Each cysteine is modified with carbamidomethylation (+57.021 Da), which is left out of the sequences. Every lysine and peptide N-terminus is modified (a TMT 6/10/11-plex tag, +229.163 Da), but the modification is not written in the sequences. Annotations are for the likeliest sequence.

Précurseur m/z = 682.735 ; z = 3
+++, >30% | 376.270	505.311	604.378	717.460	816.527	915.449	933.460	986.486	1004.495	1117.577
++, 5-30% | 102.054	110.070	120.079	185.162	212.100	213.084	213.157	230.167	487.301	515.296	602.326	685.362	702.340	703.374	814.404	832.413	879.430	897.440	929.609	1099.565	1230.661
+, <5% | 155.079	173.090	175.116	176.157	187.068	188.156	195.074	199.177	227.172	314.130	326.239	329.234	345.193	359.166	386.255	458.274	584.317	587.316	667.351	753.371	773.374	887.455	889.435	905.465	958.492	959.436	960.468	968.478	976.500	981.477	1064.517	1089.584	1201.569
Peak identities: {"505.311": "y2", "986.486": "b8-H2O", "1004.495": "b8", "915.449": "b7-H2O", "604.378": "y3", "1117.577": "b9", "376.270": "y1", "717.460": "y4", "933.460": "b7", "816.527": "y5", "230.167": "tag ion", "832.413": "b6", "185.162": "IV-CO internal", "213.157": "IV internal", "703.374": "b5", "814.404": "b6-H2O", "1230.661": "b10", "685.362": "b5-H2O", "102.054": "imm(E)", "602.326": "b4", "487.301": "a3", "929.609": "y6", "515.296": "b3", "1099.565": "b9-H2O", "227.172": "LI internal", "905.465": "a7", "199.177": "LI-CO internal", "326.239": "LIV internal", "976.500": "a8", "329.234": "b1", "1089.584": "a9", "173.090": "TA internal", "584.317": "b4-H2O", "155.079": "TA-H2O internal", "187.068": "GE internal", "386.255": "b2"}
Best hit: VGESTETALIVLVEK 90%
Modifications: only the fixed ones | Chemical formula: C86[13C]8H162N18[15N]2O29 | Matched intensity: 88% | Bond coverage: 14 of 14 | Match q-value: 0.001 | Taxon: Nematostella vectensis | Order not fixed by the main ion series: none

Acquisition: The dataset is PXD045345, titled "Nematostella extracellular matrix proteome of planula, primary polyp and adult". Sample origin: Nematostella vectensis. Sample details: material: decellularized mesoglea (extracellular matrix). Protease used: trypsin. The instrument was Q Exactive.